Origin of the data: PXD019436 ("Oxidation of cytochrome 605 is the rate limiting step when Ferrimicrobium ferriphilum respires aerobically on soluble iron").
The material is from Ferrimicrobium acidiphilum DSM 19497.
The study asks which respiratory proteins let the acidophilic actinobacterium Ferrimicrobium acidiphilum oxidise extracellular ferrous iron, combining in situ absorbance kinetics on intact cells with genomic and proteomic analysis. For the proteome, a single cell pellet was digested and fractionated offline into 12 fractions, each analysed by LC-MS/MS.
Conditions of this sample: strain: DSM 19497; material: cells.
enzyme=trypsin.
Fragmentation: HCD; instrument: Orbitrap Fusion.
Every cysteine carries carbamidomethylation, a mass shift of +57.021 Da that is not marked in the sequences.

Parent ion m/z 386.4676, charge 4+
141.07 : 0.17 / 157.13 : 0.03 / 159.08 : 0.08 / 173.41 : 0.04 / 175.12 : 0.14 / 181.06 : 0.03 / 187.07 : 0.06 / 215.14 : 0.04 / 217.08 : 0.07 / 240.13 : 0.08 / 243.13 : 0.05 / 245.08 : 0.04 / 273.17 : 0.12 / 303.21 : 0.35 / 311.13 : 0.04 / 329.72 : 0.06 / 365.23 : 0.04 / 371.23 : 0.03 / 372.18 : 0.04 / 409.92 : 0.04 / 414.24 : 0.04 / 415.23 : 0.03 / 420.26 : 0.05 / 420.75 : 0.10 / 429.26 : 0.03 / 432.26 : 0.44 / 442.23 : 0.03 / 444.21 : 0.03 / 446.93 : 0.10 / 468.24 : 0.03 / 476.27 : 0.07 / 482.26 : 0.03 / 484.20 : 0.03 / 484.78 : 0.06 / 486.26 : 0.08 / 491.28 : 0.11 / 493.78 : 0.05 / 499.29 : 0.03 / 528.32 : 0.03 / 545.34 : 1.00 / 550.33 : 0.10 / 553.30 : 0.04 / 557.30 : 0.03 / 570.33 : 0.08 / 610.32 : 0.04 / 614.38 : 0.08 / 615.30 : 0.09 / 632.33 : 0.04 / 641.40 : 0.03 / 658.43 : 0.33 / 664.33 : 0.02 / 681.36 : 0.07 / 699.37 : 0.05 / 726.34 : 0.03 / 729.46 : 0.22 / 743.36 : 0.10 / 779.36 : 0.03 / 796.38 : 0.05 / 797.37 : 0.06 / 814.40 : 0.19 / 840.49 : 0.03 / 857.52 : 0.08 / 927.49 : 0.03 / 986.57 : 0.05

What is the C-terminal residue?
R (arginine).

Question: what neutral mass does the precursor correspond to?
From (m/z − 1.00728) × 4 we get 1541.841 Da.

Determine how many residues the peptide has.
13 residues in total.

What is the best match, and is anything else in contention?
ADEKIEQAIIEKR (near certain, 99%)

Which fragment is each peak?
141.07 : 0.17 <?> / 157.13 : 0.03 <?> / 159.08 : 0.08 <a2> / 173.41 : 0.04 <?> / 175.12 : 0.14 <y1> / 181.06 : 0.03 <?> / 187.07 : 0.06 <b2> / 215.14 : 0.04 <int(IE-28)> / 217.08 : 0.07 <int(DE-28)> / 240.13 : 0.08 <?> / 243.13 : 0.05 <int(IE)> / 245.08 : 0.04 <int(DE)> / 273.17 : 0.12 <y4(2+)> / 303.21 : 0.35 <y2> / 311.13 : 0.04 <?> / 329.72 : 0.06 <y5(2+)> / 365.23 : 0.04 <y6(2+)> / 371.23 : 0.03 <?> / 372.18 : 0.04 <?> / 409.92 : 0.04 <y10(3+)> / 414.24 : 0.04 <y3-18> / 415.23 : 0.03 <y3-17> / 420.26 : 0.05 <y7-18(2+)> / 420.75 : 0.10 <y7-17(2+)> / 429.26 : 0.03 <y7(2+)> / 432.26 : 0.44 <y3> / 442.23 : 0.03 <?> / 444.21 : 0.03 <b4> / 446.93 : 0.10 <?> / 468.24 : 0.03 <?> / 476.27 : 0.07 <?> / 482.26 : 0.03 <?> / 484.20 : 0.03 <?> / 484.78 : 0.06 <y8-18(2+)> / 486.26 : 0.08 <int(DEKI)> / 491.28 : 0.11 <y12(3+)> / 493.78 : 0.05 <y8(2+)> / 499.29 : 0.03 <int(KIEQ)> / 528.32 : 0.03 <y4-17> / 545.34 : 1.00 <y4> / 550.33 : 0.10 <y9(2+)> / 553.30 : 0.04 <?> / 557.30 : 0.03 <?> / 570.33 : 0.08 <?> / 610.32 : 0.04 <?> / 614.38 : 0.08 <y10(2+)> / 615.30 : 0.09 <?> / 632.33 : 0.04 <?> / 641.40 : 0.03 <y5-17> / 658.43 : 0.33 <y5> / 664.33 : 0.02 <?> / 681.36 : 0.07 <?> / 699.37 : 0.05 <?> / 726.34 : 0.03 <?> / 729.46 : 0.22 <y6> / 743.36 : 0.10 <?> / 779.36 : 0.03 <?> / 796.38 : 0.05 <b7-18> / 797.37 : 0.06 <b7-17> / 814.40 : 0.19 <b7> / 840.49 : 0.03 <y7-17> / 857.52 : 0.08 <y7> / 927.49 : 0.03 <?> / 986.57 : 0.05 <y8>

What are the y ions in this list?
y1, y2, y3, y4, y5, y6, y7, y8, y9, y10 and y12.